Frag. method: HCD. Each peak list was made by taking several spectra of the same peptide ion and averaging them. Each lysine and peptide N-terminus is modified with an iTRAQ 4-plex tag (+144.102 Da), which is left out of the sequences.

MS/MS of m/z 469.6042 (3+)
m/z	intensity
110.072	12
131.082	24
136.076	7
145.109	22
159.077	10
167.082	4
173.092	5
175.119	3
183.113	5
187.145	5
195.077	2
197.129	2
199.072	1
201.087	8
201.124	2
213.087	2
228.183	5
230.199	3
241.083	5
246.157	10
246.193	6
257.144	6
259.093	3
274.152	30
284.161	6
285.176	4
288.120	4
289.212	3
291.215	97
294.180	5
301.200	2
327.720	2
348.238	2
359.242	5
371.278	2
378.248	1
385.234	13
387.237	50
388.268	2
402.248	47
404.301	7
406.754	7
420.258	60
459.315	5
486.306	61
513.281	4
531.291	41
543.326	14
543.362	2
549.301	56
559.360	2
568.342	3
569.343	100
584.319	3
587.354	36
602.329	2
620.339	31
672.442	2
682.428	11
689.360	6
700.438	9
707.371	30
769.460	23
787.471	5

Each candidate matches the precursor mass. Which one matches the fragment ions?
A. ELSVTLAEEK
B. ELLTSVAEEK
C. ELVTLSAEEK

Answer: C, ELVTLSAEEK. How many b and y ions does each candidate match? 7 for A, 7 for B and 11 for C.

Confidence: 0.99
Fragment assignments: int. SA-28 = 131.082, cleaved tag = 145.109, int. SA = 159.077, int. AE-28 = 173.092, int. VT-18 = 183.113, int. AE = 201.087, int. VT = 201.124, int. EE-18 = 241.083, a1 = 246.157, int. EE = 259.093, b1 = 274.152, int. SAE = 288.120, y1 = 291.215, a2 = 359.242, b2 = 387.237, y2-18 = 402.248, y2 = 420.258, b3 = 486.306, y3-18 = 531.291, y3 = 549.301, a4 = 559.360, b4-18 = 569.343, b4 = 587.354, y4-18 = 602.329, y4 = 620.339, a5 = 672.442, b5-18 = 682.428, y5-18 = 689.360, b5 = 700.438, y5 = 707.371, b6-18 = 769.460, b6 = 787.471